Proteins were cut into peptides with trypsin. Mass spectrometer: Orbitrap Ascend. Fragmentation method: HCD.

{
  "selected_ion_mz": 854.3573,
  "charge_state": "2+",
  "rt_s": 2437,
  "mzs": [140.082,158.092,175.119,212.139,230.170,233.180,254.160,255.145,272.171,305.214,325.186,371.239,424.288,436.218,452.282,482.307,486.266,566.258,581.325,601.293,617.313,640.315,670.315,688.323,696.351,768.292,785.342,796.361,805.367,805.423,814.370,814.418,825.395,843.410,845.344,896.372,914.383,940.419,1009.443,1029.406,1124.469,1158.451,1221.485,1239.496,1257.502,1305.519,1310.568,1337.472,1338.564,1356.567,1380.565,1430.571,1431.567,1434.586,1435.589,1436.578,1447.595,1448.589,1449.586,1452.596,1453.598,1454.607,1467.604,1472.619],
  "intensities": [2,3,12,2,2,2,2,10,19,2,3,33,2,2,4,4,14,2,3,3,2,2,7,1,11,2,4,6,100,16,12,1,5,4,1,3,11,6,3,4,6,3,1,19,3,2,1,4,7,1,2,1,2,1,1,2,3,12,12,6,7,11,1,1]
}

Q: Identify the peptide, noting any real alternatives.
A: [+304.2071]-FEDEDS[+79.9663]DDVPR, probability 0.99

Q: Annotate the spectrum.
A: 158.092 = y1-NH3; 175.119 = y1; 254.160 = y2-H2O; 255.145 = y2-NH3; 272.171 = y2; 305.214 = whole tag; 371.239 = y3; 424.288 = a1; 452.282 = b1; 486.266 = y4; 581.325 = b2; 601.293 = y5; 670.315 = y6-H3PO4; 696.351 = b3; 768.292 = y6; 785.342 = y7-H3PO4; 805.367 = prec-H3PO4²⁺; 825.395 = b4; 845.344 = prec-H2O²⁺; 914.383 = y8-H3PO4; 940.419 = b5; 1009.443 = b6-H3PO4; 1029.406 = y9-H3PO4; 1124.469 = b7-H3PO4; 1158.451 = y10-H3PO4; 1239.496 = b8-H3PO4; 1337.472 = b8; 1338.564 = b9-H3PO4